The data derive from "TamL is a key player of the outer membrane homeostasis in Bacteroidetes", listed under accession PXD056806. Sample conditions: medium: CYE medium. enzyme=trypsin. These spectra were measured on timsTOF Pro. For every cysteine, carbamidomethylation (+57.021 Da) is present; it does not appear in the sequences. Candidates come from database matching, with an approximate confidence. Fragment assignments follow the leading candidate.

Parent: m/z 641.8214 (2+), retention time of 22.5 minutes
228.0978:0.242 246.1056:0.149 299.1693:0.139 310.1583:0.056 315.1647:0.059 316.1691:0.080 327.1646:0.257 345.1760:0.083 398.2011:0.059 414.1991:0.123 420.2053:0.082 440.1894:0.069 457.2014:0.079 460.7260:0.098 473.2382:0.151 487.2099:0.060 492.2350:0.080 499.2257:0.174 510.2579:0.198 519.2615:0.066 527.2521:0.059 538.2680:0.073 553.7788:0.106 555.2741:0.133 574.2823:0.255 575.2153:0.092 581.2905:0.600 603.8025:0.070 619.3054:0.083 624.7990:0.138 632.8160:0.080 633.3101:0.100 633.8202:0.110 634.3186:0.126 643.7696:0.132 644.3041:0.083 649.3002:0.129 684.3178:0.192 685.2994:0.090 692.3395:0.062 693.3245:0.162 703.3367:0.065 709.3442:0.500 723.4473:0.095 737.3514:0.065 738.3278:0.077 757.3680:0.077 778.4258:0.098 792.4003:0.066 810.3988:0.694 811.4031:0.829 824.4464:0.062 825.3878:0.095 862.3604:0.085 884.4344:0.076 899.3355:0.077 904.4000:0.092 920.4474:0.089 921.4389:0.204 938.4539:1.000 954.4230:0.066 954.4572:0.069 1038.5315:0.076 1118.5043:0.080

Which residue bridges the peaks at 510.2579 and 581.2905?
The difference is 71.0326, which corresponds to alanine (A), residue mass 71.0371.

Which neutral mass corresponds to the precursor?
The calculation (m/z − 1.00728) × 2 returns 1281.628 Da.

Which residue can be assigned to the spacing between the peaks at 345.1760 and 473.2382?
The spacing comes out at 128.0622. That corresponds to glutamine (Q), residue mass 128.0586.

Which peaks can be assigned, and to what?
228.0978,b3-H2O
246.1056,b3
315.1647,int(SVQ)
327.1646,b4-H2O
345.1760,b4
460.7260,y8-H2O^2
473.2382,b5
510.2579,y4
519.2615,y9^2
553.7788,y10-H2O^2
574.2823,b6
581.2905,y5
632.8160,precursor-H2O^2
633.3101,precursor-NH3^2
684.3178,b7-H2O
709.3442,y6
792.4003,y7-H2O
810.3988,y7
920.4474,y8-H2O
921.4389,y8-NH3
938.4539,y8
1118.5043,b11-H2O

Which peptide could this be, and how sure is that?
1. SASVQTQASEFK	99%

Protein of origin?
Heterodimeric methylmalonyl-CoA mutase small subunit (SAMN05444388_102651, A0A1M5JQI8), residues 56 to 67.

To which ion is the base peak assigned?
The ion observed at m/z 938.4539 is y8. It represents the last 8 residues (QTQASEFK), charge 1+.

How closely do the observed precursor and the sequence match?
The theoretical m/z is 641.8173, which gives an error of +6.4 ppm.